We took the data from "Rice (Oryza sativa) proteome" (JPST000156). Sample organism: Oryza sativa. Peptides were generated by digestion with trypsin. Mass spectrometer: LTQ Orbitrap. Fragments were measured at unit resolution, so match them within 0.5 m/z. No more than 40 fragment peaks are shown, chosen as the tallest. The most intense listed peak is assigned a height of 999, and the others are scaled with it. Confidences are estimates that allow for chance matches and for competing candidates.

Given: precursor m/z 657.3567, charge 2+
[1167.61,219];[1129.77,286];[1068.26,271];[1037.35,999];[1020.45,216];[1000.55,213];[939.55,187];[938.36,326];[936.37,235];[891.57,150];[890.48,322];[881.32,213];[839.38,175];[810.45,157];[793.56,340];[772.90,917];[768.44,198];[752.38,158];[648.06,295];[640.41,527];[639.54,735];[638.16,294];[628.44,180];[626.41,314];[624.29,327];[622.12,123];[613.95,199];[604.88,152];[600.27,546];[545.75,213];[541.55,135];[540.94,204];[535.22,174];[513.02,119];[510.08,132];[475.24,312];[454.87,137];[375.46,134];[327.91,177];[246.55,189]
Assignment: ALENLNLANDVK (99%)
Error: +0.1 ppm
Matched intensity: 17%
Bonds covered: 7 of 11
Residues the ladder does not order: N4-L5, N6-L7, N9-V11
Assignments: y4+ 475.24 | b5+ 541.55 | y11++ 622.12 | b7+ 768.44 | b8+ 839.38 | b9-NH3+ 936.37 | y9+ 1000.55 | y10+ 1129.77 | b11+ 1167.61